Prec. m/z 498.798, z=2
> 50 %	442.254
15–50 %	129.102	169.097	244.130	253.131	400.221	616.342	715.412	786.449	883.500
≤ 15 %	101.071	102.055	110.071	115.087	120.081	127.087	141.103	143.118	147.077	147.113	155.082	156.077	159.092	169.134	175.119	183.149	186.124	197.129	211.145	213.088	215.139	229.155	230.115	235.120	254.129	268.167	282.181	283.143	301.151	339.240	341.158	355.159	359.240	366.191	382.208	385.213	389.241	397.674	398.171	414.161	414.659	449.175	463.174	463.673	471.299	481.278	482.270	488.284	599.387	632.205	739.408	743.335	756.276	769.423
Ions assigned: y1 +R = 175.119 | y3 +AI = 359.240 | y4 +E = 488.284 | y5 +Q = 616.342 | y6 +V = 715.412 | y7 +A = 786.449 | y8 +P = 883.500 | y8^2 = 442.254 | b2 +IP = 211.145 | b3 +A = 282.181 | y7-17 = 769.423 | y7-17^2 = 385.213 | a2 = 183.149 | int PA-28 = 141.103 | int PA = 169.097 | int PAV = 268.167 | Q immonium = 101.071 | E immonium = 102.055
Putative peptide: IPAVQEAIR
Probability correct: 0.99
Modifications: none; Calculated monoisotopic mass: 995.5764 Da; Matched intensity: 47%; Backbone bonds with an ion: 7 of 8; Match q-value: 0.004; Precursor neutral mass: 995.581 Da; Residues whose order the peaks leave open: A7-I8

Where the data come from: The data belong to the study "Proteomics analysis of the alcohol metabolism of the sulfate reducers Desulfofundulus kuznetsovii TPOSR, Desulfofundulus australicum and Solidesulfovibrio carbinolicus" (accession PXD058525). Recorded for this sample: organism: Desulfofundulus kuznetsovii; strain: TPOSR; material: cells; genotype: wild type; treatment: electron donor: lactate (control); dose: 20 mM; time: mid-exponential phase; setting: 55 °C. Digestion: trypsin. Peptides were fragmented with HCD and the spectra were recorded on Orbitrap Exploris 480.